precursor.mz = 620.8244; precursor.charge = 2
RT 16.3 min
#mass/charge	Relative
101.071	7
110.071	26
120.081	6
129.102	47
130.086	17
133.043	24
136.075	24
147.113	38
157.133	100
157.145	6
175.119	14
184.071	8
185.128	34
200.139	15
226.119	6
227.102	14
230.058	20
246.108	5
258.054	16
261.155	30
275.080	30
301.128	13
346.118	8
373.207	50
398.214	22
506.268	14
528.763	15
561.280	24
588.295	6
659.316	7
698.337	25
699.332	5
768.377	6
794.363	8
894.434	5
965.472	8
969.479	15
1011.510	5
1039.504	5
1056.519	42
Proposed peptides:
1. ALSGTIHYHNK | 0.99
Elemental formula: C55H85N17O16 | Theoretical neutral mass: 1239.6360 Da | Precursor mass error: -1.4 ppm | Protein match: Glycerol-3-phosphate acyltransferase 3 (GPAT3, Q53EU6) | Residues: 205-215 | Neutral mass: 1239.634 Da | Residues the ladder does not order: A1-L2, G4-I6
Peaks accounted for: 110.07 [immonium H] | 129.10 [y1-H2O] | 130.09 [y1-NH3] | 136.08 [immonium Y] | 147.11 [y1] | 157.13 [a2] | 185.13 [b2] | 246.11 [internal-SGT] | 261.16 [y2] | 301.13 [internal-HY] | 398.21 [y3] | 528.76 [y9++] | 561.28 [y4] | 698.34 [y5] | 969.48 [y8] | 1056.52 [y9]

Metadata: Biological source: Homo sapiens. Fragmentation method: HCD.